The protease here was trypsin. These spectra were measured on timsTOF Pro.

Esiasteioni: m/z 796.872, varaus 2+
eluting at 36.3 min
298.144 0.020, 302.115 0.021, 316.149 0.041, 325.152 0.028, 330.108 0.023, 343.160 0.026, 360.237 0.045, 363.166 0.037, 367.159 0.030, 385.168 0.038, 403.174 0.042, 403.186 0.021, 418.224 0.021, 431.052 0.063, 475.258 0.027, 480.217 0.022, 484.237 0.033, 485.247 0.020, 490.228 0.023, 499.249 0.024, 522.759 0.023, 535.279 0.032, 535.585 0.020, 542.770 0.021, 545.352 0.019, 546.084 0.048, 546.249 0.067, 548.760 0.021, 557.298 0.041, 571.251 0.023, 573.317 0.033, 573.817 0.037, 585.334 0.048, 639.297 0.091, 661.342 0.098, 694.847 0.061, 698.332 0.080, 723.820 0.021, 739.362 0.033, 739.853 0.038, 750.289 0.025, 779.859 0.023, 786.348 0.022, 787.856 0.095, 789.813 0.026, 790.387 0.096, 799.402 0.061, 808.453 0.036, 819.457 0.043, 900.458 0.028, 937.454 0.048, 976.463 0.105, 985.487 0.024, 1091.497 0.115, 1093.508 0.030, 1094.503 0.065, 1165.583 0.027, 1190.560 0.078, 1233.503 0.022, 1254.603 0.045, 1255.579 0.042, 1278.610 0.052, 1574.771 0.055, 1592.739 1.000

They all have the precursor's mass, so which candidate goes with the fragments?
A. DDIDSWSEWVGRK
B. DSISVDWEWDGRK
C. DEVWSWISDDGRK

The peptide is DSISVDWEWDGRK (B). Matches among the b and y ions: 4 for A, 14 for B and 5 for C.

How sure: 99%
Explained peaks: b3-H2O 298.14, b3 316.15, y3 360.24, b4-H2O 385.17, b4 403.19, y4 475.26, y7-NH3 2+ 480.22, b5-H2O 484.24, y8 2+ 546.25, y10 2+ 639.30, y5 661.34, b12 2+ 723.82, y12 2+ 739.36, prec-H2O 2+ 787.86, y6 790.39, y7 976.46, y8 1091.50, y9 1190.56, b10 1233.50, prec 1592.74